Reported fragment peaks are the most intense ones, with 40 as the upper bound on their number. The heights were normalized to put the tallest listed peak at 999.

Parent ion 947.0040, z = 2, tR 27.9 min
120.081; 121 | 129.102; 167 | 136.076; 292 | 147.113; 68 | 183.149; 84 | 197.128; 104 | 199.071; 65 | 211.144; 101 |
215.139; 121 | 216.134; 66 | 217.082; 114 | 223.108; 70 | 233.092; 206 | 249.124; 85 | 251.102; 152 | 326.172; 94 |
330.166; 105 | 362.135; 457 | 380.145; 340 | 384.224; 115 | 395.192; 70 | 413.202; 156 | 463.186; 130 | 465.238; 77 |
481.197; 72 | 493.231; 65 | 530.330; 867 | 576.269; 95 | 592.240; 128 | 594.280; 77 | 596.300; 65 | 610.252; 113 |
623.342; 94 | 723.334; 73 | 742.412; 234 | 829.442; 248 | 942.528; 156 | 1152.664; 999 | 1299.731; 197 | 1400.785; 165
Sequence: YSEITFPILSPDPASKK 99%
Formula: C88H137N19O27 | Calculated monoisotopic mass: 1891.9931 Da | Cleavages seen: 10 of 16 | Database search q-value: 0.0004
Interpreted peaks:
120.081,Imm-F
129.102,y1-H2O
136.076,Imm-Y
147.113,y1
183.149,int PI-CO
197.128,int IT-H2O
199.071,int SE-H2O
211.144,int PI
215.139,int IT
216.134,int SK
217.082,int SE
223.108,a2
233.092,b2-H2O
249.124,int TF
251.102,b2
330.166,int SEI
362.135,b3-H2O
380.145,b3
384.224,int PASK
413.202,int LSPD
465.238,a4
493.231,b4
530.330,y5
576.269,b5-H2O
594.280,b5
596.300,int PDPASK
623.342,int PILSPD
723.334,b6-H2O
742.412,y7
829.442,y8
942.528,y9
1152.664,y11
1299.731,y12
1400.785,y13

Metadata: Digested with trypsin. These spectra were measured on Q Exactive.